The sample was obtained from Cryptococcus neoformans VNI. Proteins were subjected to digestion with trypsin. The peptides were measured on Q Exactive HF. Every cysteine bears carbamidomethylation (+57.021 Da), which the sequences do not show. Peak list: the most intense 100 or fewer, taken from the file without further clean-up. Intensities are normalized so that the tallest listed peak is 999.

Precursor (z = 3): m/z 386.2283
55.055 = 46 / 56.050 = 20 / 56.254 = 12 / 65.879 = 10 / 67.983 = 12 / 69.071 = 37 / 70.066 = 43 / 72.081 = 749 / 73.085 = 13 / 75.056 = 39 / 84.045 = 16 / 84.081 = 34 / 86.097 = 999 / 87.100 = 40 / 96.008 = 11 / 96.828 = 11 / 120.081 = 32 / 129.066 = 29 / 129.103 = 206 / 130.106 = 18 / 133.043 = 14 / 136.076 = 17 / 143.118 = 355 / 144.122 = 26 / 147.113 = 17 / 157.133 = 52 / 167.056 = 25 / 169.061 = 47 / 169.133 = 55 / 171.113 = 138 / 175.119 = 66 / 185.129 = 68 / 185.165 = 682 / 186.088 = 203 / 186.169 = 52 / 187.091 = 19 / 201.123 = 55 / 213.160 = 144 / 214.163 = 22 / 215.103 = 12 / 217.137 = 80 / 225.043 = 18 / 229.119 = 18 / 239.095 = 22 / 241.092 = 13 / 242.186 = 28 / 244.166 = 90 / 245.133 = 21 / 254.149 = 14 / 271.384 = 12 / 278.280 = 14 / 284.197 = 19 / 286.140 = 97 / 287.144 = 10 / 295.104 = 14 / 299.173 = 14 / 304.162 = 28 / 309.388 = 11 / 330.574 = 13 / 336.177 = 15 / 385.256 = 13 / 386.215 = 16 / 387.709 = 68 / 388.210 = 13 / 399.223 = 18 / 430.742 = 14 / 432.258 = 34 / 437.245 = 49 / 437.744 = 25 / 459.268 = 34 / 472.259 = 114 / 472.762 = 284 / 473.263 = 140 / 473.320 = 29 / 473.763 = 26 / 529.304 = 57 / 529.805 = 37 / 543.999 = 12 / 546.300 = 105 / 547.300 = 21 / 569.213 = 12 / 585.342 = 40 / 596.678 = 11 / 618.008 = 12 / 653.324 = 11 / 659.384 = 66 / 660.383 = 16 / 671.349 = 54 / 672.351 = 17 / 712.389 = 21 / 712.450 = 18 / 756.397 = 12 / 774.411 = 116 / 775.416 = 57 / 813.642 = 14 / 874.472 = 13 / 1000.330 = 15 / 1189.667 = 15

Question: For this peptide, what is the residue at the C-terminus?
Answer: Arginine [R].

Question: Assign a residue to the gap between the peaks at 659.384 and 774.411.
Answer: Gap 115.027: aspartate (D), residue mass 115.027.

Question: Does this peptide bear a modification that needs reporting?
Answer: Nope.

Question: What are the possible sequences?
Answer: VIAVDINKER - 99%

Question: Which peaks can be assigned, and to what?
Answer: imm. V = 72.081, imm. V isotope = 73.085, imm. E-H2O = 84.045, imm. K-NH3 = 84.081, imm. L/I = 86.097, imm. L/I isotope = 87.100, AV-CO internal = 143.118, AV-CO internal isotope = 144.122, IA-CO internal = 157.133, AV internal = 171.113, y1 = 175.119, IA internal = 185.129, a2 = 185.165, a2 isotope = 186.169, DI-CO internal = 201.123, b2 = 213.160, b2 isotope = 214.163, VD internal = 215.103, DI internal = 229.119, b3 = 284.197, AVD internal = 286.140, AVD internal isotope = 287.144, y2 = 304.162, IAVD internal = 399.223, y3 = 432.258, y7^2+ = 437.245, y7^2+ isotope = 437.744, y8^2+ = 472.762, y8^2+ isotope = 473.263, y8^2+ 2nd isotope = 473.763, y9^2+ = 529.304, y9^2+ isotope = 529.805, y4 = 546.300, y4 isotope = 547.300, y5 = 659.384, y5 isotope = 660.383, y6-H2O = 756.397, y6 = 774.411, y6 isotope = 775.416

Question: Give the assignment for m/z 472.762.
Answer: m/z 472.762 represents y8^2+, namely the last 8 residues (AVDINKER), charge 2+.

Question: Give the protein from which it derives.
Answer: Chlorophyll synthesis pathway protein BchC (CNAG_00115, J9VFX5), residues 205 to 214.